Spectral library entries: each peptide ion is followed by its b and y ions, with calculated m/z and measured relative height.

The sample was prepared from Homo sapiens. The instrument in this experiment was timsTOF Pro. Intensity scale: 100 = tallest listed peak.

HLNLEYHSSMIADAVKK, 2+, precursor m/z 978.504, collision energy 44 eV
994.47 / 28% b8, 907.44 / 31% b7, 607.32 / 31% b5, 478.28 / 54% b4, 445.31 / 46% y4, 374.28 / 68% y3, 365.19 / 82% b3, 251.15 / 100% b2

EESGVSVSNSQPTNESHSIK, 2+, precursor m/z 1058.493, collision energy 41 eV
1416.62 / 65% b14, 1012.51 / 57% y9, 700.36 / 57% y6, 571.32 / 100% y5, 347.23 / 22% y3, 260.20 / 70% y2

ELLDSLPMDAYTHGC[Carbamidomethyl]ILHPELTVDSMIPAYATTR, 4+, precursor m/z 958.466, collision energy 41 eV
1526.73 / 27% b27²⁺, 1470.18 / 24% b26²⁺, 1409.19 / 12% y25²⁺, 1404.66 / 36% b25²⁺, 1349.63 / 20% b12, 1324.66 / 29% y12, 1110.56 / 13% y10, 892.49 / 19% y8, 779.40 / 100% y7, 682.35 / 19% y6,
671.36 / 24% b6, 611.31 / 26% y5, 558.28 / 6% b5, 471.24 / 12% b4, 448.25 / 12% y4, 446.75 / 5% y8²⁺, 390.21 / 85% y7²⁺, 377.21 / 24% y3, 356.22 / 17% b3, 276.17 / 35% y2,
243.13 / 35% b2

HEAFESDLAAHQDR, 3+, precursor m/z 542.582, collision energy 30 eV
1208.53 / 2% b11, 1141.52 / 17% y10, 1071.47 / 9% b10, 1012.48 / 9% y9, 1000.44 / 8% b9, 929.40 / 7% b8, 925.45 / 15% y8, 816.32 / 50% b7, 810.42 / 12% y7, 744.84 / 33% y13²⁺,
726.31 / 9% b13²⁺, 701.29 / 10% b6, 697.34 / 79% y6, 680.32 / 15% y12²⁺, 644.80 / 19% y11²⁺, 626.30 / 100% y5, 614.26 / 16% b5, 604.77 / 15% b11²⁺, 571.27 / 12% y10²⁺, 555.26 / 46% y4,
506.74 / 30% y9²⁺, 500.72 / 21% b9²⁺, 485.21 / 21% b4, 465.20 / 14% b8²⁺, 463.23 / 24% y8²⁺, 418.20 / 55% y3, 408.66 / 20% b7²⁺, 405.71 / 23% y7²⁺, 349.17 / 38% y6²⁺, 338.15 / 35% b3,
313.65 / 17% y5²⁺, 307.63 / 15% b5²⁺, 290.15 / 18% y2, 278.14 / 50% y4²⁺, 267.11 / 33% b2

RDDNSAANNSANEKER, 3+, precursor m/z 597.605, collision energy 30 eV
1132.53 / 6% y10, 1061.50 / 25% y9, 958.40 / 28% b9, 947.45 / 16% y8, 844.35 / 5% b8, 833.41 / 43% y7, 746.38 / 88% y6, 730.31 / 85% b7, 702.83 / 27% y13²⁺, 675.34 / 85% y5,
659.27 / 100% b6, 615.76 / 27% b12²⁺, 602.29 / 11% y11²⁺, 588.24 / 73% b5, 566.77 / 30% y10²⁺, 561.30 / 39% y4, 531.25 / 43% y9²⁺, 523.22 / 28% b10²⁺, 501.21 / 36% b4, 479.70 / 38% b9²⁺,
474.23 / 42% y8²⁺, 432.26 / 11% y3, 417.21 / 30% y7²⁺, 387.16 / 29% b3, 365.66 / 29% b7²⁺, 330.14 / 43% b6²⁺, 304.16 / 42% y2, 294.62 / 17% b5²⁺

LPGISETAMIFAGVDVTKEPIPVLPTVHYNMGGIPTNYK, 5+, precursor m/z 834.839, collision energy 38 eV
1661.37 / 8% b31²⁺, 1334.71 / 8% y24²⁺, 1285.18 / 31% y23²⁺, 1257.59 / 16% y11, 1170.61 / 31% y21²⁺, 1160.60 / 43% b11, 1106.09 / 9% y20²⁺, 1094.53 / 33% y10, 1085.58 / 9% b21²⁺, 1057.56 / 9% y19²⁺,
1029.03 / 31% b20²⁺, 1013.53 / 27% b10, 1001.02 / 100% y18²⁺, 980.51 / 49% b19²⁺, 980.49 / 21% y9, 952.49 / 17% y17²⁺, 902.96 / 18% y16²⁺, 900.45 / 8% b9, 849.45 / 32% y8, 846.41 / 9% y15²⁺,
792.43 / 17% y7, 769.41 / 39% b8, 735.40 / 8% y6, 698.37 / 23% b7, 697.83 / 24% y12²⁺, 622.32 / 34% y5, 597.32 / 34% b6, 525.27 / 9% y4, 490.75 / 42% y9²⁺, 468.28 / 20% b5,
424.22 / 61% y3, 381.25 / 66% b4, 311.66 / 38% y5²⁺, 310.18 / 30% y2, 268.17 / 34% b3, 211.14 / 36% b2

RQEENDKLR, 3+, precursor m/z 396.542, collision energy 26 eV
903.45 / 12% y7, 900.42 / 14% b7, 774.41 / 16% y6, 772.32 / 41% b6, 657.30 / 21% b5, 645.37 / 17% y5, 543.25 / 81% b4, 531.32 / 100% y4, 516.26 / 40% y8²⁺, 416.30 / 72% y3,
414.21 / 41% b3, 288.20 / 58% y2, 285.17 / 55% b2, 272.13 / 38% b4²⁺, 208.65 / 44% y3²⁺

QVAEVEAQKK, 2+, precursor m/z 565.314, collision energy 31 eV
1001.56 / 69% y9, 902.49 / 100% y8, 831.46 / 54% y7, 702.41 / 52% y6, 603.35 / 56% y5, 474.30 / 77% y4, 299.17 / 57% b3, 275.21 / 71% y2

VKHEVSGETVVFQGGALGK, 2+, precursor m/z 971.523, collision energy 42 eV
1577.82 / 30% y16, 1448.77 / 51% y15, 1349.71 / 47% y14, 1262.67 / 13% y13, 1165.62 / 55% b11, 1076.61 / 30% y11, 1066.55 / 48% b10, 975.56 / 48% y10, 876.49 / 56% y9, 866.44 / 36% b8,
777.43 / 73% y8, 737.39 / 61% b7, 680.37 / 73% b6, 630.36 / 74% y7, 593.34 / 100% b5, 502.30 / 57% y6, 494.27 / 43% b4, 445.28 / 40% y5, 365.23 / 61% b3, 317.22 / 91% y3